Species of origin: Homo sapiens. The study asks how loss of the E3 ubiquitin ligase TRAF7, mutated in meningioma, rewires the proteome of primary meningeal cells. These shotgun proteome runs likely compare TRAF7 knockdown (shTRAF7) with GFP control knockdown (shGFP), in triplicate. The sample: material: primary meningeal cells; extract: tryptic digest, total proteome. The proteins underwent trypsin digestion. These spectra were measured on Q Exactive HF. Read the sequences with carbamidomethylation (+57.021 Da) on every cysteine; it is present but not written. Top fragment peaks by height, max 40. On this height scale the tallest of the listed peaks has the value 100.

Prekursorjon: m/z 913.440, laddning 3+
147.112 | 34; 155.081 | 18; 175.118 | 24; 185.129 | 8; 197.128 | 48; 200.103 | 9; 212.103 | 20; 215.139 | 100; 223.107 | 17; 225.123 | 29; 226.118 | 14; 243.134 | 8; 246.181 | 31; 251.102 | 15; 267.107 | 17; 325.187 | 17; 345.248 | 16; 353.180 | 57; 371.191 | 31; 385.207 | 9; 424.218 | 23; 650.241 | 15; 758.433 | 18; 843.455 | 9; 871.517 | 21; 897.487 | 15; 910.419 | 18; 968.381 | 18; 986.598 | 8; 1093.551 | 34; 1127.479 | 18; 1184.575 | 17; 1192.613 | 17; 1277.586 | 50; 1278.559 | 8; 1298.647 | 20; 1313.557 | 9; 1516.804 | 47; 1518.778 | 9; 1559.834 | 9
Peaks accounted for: 147.112 = y1; 200.103 = internal QA; 212.103 = internal PN; 215.139 = a2; 223.107 = internal SY-CO; 225.123 = b2-H2O; 243.134 = b2; 246.181 = y2; 251.102 = internal SY; 325.187 = internal PNI; 345.248 = y3; 353.180 = b3-H2O; 371.191 = b3; 424.218 = b4-H2O; 843.455 = y7; 1093.551 = y9; 1184.575 = y20++; 1192.613 = y10; 1516.804 = y13
Possible identities: {"EIQAMSQCHHPNIVSYYTSFVVK": 0.90}
PTMs: only the fixed ones | Chemical formula: C122H184N32O36S2 | Monoisotopic mass: 2737.2992 Da | Matched intensity: 59% | Bonds covered: 9 of 22 | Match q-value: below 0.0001 | Protein: Serine/threonine-protein kinase OSR1 (OXSR1, O95747) | Residues: 63-85 | Taxon: Homo sapiens | Observed mass: 2737.298 Da